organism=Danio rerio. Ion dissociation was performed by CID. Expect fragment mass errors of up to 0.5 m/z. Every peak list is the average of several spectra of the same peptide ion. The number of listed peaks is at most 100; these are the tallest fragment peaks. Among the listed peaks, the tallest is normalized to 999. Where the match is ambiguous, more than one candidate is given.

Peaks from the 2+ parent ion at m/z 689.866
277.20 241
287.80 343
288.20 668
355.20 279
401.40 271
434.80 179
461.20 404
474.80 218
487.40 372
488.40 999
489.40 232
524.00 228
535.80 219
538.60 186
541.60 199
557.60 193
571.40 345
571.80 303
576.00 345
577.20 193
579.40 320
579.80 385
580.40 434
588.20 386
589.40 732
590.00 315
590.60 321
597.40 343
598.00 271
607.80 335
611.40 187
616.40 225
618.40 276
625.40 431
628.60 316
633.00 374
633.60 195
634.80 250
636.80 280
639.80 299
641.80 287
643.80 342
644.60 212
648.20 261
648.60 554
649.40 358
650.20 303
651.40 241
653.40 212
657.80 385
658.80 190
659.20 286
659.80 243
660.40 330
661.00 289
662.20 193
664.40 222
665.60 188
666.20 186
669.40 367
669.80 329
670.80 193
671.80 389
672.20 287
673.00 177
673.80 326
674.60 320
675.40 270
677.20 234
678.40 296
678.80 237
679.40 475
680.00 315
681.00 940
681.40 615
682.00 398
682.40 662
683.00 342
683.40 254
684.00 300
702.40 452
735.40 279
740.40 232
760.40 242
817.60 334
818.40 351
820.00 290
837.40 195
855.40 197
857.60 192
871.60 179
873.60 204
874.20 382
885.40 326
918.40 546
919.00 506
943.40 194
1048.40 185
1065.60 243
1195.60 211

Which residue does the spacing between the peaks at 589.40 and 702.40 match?
The residue matching the gap of 113.00 is leucine or isoleucine (L/I), residue mass 113.08.

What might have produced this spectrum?
IAEM[Oxidation]TDLTSILR
How sure: 99%

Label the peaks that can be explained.
y2 +LR = 288.20, y3 +I = 401.40, y4 +S = 488.40, y5 +T = 589.40, y6 +L = 702.40, y7 +D = 817.60, y8 +T = 918.40, y9 +M[Oxidation] = 1065.60, y10^2 +E = 598.00, b4 = 461.20, b6 +TD = 677.20, b6-H2O = 659.20, prec-H2O^2 = 681.00, y4 M+1 = 489.40

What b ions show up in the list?
b4 and b6.

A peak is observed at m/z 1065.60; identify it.
The peak at m/z 1065.60 is the ion y9, which here means the last 9 residues (MTDLTSILR), charge 1+.

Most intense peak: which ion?
The annotation at m/z 488.40 is y4, which stands for the last 4 residues (SILR), charge 1+.

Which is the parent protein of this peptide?
Presequence protease, mitochondrial (pitrm1, Q7ZVZ6), residues 746 to 757.